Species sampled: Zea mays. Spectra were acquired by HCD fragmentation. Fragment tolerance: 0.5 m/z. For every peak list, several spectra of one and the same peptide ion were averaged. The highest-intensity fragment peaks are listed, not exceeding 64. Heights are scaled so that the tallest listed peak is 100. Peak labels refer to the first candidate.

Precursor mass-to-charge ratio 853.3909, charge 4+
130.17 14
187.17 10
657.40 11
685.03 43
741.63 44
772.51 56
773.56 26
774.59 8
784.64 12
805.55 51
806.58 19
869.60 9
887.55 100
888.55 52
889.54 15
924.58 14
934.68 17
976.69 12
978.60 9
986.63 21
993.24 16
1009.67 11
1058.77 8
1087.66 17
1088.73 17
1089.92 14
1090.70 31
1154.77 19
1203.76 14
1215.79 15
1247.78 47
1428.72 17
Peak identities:
y(7): 772.51
y(8) +D: 887.55
y(9) +V: 986.63
y(10) +T: 1087.66
y(13) +PED: 1428.72
b(12)++: 685.03
b(13)++ +L: 741.63
b(16)++ +LWS: 934.68
y(8)-H2O: 869.60
y(7) 13C: 773.56
y(8) 13C: 888.55
What it could be:
* KQEVPHDGAMC[+57.0215]DLLWSDPEDTVDGWGLSPR (0.90)
PTMs: carbamidomethylation on C11
Elemental formula: C147H220N40O50S2
Calculated mass: 3409.5343 Da
Intensity explained: 52%
Bonds covered: 8 of 29
Order not fixed by the main ion series: K1-D12, L14-S16, P18-D20, G24-R30